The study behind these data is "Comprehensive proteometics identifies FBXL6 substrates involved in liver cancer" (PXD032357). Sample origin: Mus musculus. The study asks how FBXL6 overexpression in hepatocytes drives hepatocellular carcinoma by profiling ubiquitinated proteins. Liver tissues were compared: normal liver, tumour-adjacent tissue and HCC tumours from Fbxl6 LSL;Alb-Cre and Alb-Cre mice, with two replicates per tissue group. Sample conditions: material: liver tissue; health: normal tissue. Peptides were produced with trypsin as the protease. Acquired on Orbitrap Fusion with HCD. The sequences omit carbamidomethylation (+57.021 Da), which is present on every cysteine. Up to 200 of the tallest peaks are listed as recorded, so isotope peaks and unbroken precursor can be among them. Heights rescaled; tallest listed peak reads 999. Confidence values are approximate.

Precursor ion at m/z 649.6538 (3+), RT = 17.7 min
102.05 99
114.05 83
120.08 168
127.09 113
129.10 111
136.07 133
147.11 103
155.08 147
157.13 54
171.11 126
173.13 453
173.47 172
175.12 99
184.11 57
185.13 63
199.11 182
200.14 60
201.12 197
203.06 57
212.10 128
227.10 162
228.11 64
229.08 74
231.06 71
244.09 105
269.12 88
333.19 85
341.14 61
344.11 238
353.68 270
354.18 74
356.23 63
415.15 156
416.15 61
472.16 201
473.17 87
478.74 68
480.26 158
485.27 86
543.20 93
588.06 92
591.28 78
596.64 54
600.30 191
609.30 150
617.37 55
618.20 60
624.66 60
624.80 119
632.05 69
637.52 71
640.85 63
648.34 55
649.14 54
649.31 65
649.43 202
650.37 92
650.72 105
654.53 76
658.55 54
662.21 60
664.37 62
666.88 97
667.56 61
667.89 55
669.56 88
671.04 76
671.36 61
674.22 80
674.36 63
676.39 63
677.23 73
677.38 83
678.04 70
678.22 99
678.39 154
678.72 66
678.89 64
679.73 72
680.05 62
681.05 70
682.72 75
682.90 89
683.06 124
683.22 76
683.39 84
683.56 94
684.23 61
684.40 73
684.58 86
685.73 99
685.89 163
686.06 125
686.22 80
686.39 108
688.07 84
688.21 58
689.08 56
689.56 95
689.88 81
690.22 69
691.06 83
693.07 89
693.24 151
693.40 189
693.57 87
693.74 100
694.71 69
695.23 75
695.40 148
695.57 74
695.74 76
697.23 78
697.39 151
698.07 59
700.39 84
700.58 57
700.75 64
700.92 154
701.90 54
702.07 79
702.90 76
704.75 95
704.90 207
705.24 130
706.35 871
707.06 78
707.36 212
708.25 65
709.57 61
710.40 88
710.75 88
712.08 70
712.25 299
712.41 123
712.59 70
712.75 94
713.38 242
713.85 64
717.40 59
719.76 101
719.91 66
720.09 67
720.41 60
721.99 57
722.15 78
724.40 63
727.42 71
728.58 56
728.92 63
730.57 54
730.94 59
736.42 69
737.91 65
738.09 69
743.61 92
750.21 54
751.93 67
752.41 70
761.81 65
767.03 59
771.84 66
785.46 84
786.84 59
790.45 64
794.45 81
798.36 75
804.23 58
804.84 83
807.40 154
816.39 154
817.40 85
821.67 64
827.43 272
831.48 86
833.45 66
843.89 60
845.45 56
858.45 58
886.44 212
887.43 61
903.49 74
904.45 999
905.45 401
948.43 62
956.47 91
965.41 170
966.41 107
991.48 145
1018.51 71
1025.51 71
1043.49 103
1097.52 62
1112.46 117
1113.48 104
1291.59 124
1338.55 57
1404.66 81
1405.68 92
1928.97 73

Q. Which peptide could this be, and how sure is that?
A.
1) K(gg)LEDINESPTPEGFTR [confident]

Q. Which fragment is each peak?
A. 175.12 -> y1+; 480.26 -> y4+; 609.30 -> y5+; 706.35 -> y6+; 353.68 -> y6++; 807.40 -> y7+; 904.45 -> y8+; 991.48 -> y9+; 356.23 -> b2+; 485.27 -> b3+; 600.30 -> b4+; 713.38 -> b5+; 827.43 -> b6+; 956.47 -> b7+; 478.74 -> b7++; 1043.49 -> b8+; 886.44 -> y8-H2O+; 887.43 -> y8-NH3+; 102.05 -> imm E; 120.08 -> imm F; 354.18 -> y6++ 13C; 707.36 -> y6+ 13C; 905.45 -> y8+ 13C

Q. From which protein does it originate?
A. Cytochrome P450 2A12 (Cyp2a12, P56593), residues 465 to 480.

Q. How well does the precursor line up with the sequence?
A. The error is +0.7 ppm relative to the theoretical m/z of 649.6533.